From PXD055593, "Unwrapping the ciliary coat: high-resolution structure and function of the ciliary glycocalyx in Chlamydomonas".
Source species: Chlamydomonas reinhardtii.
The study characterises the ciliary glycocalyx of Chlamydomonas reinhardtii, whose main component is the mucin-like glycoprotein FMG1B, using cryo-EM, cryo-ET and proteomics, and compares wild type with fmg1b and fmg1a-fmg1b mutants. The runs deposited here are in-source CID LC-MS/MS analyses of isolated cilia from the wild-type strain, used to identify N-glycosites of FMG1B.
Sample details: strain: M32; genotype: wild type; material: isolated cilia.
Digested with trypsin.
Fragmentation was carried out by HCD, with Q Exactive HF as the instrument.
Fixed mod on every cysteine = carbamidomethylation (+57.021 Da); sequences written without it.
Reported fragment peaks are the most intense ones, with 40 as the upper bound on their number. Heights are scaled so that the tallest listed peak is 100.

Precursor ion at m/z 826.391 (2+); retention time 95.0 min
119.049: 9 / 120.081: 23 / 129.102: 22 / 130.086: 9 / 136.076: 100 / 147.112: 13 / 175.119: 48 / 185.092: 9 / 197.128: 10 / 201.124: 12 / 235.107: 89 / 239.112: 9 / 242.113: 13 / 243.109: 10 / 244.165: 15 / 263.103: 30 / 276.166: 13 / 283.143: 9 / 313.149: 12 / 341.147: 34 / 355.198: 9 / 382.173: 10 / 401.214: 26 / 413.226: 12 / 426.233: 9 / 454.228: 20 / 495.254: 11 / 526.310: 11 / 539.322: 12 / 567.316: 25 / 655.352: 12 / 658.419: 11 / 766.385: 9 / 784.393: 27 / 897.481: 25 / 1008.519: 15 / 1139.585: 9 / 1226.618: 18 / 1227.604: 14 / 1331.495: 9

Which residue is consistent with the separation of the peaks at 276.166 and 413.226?
The gap equals 137.060 and corresponds to histidine (H), which has a residue mass of 137.059.

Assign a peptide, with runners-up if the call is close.
DFYSNQIEELHTR, probability 99%

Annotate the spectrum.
{"Imm-F": 120.081, "Imm-Y": 136.076, "y1": 175.119, "a2": 235.107, "internal-HT": 239.112, "internal-NQ": 243.109, "b2": 263.103, "y2": 276.166, "y3": 413.226, "y4": 526.310, "y5": 655.352, "y6-18": 766.385, "y6": 784.393, "y7": 897.481, "y8-17": 1008.519, "y9": 1139.585, "y10": 1226.618}